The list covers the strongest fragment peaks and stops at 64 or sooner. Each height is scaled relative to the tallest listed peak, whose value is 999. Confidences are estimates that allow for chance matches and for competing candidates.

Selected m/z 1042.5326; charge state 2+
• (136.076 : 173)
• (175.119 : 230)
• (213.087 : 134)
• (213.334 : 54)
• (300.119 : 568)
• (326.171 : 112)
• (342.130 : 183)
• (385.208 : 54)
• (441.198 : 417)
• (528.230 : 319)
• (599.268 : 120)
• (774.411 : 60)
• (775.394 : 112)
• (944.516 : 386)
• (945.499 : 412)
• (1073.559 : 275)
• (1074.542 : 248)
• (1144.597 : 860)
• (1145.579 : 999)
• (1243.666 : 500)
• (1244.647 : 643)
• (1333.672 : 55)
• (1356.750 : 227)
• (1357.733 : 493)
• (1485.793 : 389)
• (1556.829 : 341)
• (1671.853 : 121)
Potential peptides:
1) SPDLDAQLVAQ(+0.98)GIAEQ(+0.98)LASR (35%)
2) SPDLDAQ(+0.98)LVAQ(+0.98)GIAEQLASR (30%)
3) SPDLDAQ(+0.98)LVAQGIAEQ(+0.98)LASR (30%)
The doubt is over which residue is modified.
Neutral mass: 2083.051 Da
Fragment matches for the leading candidate:
1145.579,y11
1244.647,y12
300.119,b3
1357.733,y13
441.198,internal-PDLD
945.499,y9
1485.793,y14
1556.829,y15
528.230,b5
1074.542,y10
175.119,y1
213.087,internal-PD
1671.853,y16
599.268,b6
326.171,internal-PDL
775.394,y7

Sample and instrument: Digestion protease: trypsin. MS instrument: Q Exactive HF.